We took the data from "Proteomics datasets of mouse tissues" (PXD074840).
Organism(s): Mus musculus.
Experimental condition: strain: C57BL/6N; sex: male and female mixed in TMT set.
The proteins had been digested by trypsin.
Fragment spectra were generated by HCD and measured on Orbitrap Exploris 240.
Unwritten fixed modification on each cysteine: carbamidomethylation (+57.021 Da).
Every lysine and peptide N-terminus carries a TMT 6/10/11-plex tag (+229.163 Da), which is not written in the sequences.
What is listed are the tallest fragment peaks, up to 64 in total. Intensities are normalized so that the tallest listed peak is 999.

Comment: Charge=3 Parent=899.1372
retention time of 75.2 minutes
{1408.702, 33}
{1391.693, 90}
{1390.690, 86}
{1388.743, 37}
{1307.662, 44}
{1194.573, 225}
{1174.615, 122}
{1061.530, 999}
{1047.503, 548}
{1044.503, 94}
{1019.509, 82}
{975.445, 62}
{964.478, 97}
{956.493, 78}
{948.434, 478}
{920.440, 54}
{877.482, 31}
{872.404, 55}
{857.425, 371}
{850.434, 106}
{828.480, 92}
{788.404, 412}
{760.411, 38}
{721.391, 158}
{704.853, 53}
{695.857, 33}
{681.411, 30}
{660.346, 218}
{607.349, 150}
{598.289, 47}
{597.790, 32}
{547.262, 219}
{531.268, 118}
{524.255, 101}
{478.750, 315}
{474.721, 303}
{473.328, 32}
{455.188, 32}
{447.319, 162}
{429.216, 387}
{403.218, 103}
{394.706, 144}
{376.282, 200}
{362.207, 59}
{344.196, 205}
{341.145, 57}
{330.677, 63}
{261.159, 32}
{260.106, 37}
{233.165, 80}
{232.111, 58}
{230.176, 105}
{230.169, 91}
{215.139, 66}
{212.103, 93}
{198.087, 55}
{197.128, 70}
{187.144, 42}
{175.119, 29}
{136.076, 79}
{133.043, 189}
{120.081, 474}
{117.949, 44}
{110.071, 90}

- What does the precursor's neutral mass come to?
  The value is 2694.390 Da, the product of (m/z − 1.00728) and 3.

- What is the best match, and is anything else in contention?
  SDDLQCVFITLLPNENCAK - 0.90

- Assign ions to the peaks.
  376.282 is y_1 | 447.319 is y_2 | 607.349 is y_3 | 721.391 is y_4 | 850.434 is y_5 | 964.478 is y_6 | 1061.530 is y_7 | 531.268 is y_7(2+) | 1174.615 is y_8 | 1388.743 is y_10 | 547.262 is b_3 | 660.346 is b_4 | 788.404 is b_5 | 948.434 is b_6 | 1047.503 is b_7 | 1194.573 is b_8 | 1307.662 is b_9 | 1408.702 is b_10 | 1044.503 is y_7-17 | 1390.690 is b_10-18 | 1391.693 is b_10-17 | 760.411 is a_5 | 920.440 is a_6 | 1019.509 is a_7 | 187.144 is internal IT-28 | 197.128 is internal IT-18 | 212.103 is internal PN | 215.139 is internal IT | 232.111 is internal CV-28 | 233.165 is internal FI-28 | 260.106 is internal CV | 261.159 is internal FI | 341.145 is internal PNE | 344.196 is internal FIT-18 | 362.207 is internal FIT | 455.188 is internal PNEN | 120.081 is imm(F) | 133.043 is imm(C(cam)) | 230.169 is cleaved tag

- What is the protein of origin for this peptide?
  Kallikrein 1-related peptidase b26 (Klk1b26, P36369), residues 168 to 186.